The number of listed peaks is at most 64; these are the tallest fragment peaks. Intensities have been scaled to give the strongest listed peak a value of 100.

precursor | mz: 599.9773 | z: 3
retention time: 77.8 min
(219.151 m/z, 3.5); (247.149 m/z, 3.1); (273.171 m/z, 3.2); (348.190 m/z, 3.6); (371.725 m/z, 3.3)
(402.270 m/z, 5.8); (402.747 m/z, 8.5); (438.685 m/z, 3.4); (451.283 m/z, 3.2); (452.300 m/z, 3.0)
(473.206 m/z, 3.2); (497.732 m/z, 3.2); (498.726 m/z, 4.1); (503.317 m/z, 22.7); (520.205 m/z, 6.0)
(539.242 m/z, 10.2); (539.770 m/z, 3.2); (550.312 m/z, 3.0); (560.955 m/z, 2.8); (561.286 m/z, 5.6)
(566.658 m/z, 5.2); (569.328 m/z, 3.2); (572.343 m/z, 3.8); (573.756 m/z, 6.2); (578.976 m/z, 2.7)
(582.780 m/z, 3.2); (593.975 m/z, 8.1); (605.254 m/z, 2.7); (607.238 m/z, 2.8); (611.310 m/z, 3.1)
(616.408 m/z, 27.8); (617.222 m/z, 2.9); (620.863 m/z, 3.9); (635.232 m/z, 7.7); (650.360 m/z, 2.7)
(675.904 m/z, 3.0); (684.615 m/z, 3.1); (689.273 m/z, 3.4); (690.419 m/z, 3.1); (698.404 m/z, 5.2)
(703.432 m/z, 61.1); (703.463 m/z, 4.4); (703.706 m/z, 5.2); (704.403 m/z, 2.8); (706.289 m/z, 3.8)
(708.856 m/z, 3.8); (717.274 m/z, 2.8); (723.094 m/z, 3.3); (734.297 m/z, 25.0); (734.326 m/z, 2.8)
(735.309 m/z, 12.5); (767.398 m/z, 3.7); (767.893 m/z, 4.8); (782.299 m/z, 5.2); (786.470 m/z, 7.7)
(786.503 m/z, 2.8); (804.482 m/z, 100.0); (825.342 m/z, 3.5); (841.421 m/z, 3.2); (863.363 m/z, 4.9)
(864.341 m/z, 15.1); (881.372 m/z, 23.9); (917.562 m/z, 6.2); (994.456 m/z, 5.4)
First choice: VFENEDFLTSLTALAK
Posterior probability: 99%
Modified residues: none
Calculated monoisotopic mass: 1796.9196 Da
Precursor error: -5.3 ppm
Intensity explained: 68%
Bond coverage: 8 of 15
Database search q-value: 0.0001
Protein: Protein-arginine deiminase type-4 (PADI4, E1BCN3)
Location: 393-408
Organism: Bos taurus
Observed mass: 1796.910 Da
Order not fixed by the main ion series: V1-F2, E3-D6, A13-K16
Identified fragments:
219.151,a2
247.149,b2
348.190,a3
402.270,y4
402.747,y8^2
473.206,b4-NH3
503.317,y5
520.205,int. FENE
593.975,parent-H2O^3
616.408,y6
703.432,y7
717.274,b6-NH3
734.297,b6
767.398,y14-H2O^2
767.893,y14-NH3^2
786.470,y8-H2O
804.482,y8
841.421,y15-NH3^2
863.363,b7-H2O
864.341,b7-NH3
881.372,b7
917.562,y9
994.456,b8

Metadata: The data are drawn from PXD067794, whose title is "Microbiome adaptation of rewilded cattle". The sample derives from Bos taurus. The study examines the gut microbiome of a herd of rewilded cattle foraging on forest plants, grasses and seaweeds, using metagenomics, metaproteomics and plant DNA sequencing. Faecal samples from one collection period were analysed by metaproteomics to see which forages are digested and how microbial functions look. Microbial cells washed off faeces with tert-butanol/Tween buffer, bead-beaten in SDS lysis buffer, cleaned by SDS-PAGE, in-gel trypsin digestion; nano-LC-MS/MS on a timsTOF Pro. Sample conditions: material: feces; setting: rewilded free-ranging herd, forest and coastal foraging; extract: microbial cell protein, in-gel tryptic digest. The digesting enzyme was trypsin. What were the spectra measured on? timsTOF Pro.